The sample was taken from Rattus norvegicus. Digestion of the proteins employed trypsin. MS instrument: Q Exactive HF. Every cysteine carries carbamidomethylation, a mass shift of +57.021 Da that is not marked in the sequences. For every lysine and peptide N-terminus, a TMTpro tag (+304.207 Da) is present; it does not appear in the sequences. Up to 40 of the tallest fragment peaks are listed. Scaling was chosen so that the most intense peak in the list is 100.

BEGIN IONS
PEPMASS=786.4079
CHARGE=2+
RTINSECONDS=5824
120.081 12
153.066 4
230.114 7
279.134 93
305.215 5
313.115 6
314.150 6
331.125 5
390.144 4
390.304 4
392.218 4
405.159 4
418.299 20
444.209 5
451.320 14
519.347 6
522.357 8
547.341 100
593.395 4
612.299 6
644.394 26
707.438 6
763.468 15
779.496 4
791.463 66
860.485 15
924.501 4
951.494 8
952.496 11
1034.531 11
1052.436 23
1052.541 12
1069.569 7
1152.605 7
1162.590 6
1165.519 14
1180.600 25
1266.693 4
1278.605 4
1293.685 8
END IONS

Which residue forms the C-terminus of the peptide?
Tyrosine, i.e. Y.

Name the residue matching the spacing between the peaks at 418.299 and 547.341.
The residue matching the gap of 129.042 is glutamate (E), residue mass 129.043.

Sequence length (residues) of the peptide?
Length: 10 residues.

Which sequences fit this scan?
  LEPFCTQLPY: high

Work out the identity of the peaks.
Imm-F: 120.081
internal-TQ: 230.114
y2: 279.134
intact tag: 305.215
internal-CTQ: 390.144
a1: 390.304
y3: 392.218
internal-PFC: 405.159
b1: 418.299
a2: 519.347
b2: 547.341
b3: 644.394
a4: 763.468
b4: 791.463
b5: 951.494
b6-H2O: 1034.531
b6: 1052.541
a7: 1152.605
b7-H2O: 1162.590
b7: 1180.600
b8: 1293.685

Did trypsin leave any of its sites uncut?
Missed sites: 0.

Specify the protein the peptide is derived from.
Long-chain-fatty-acid--CoA ligase ACSBG1 (Acsbg1, Q924N5), residues 91 to 100.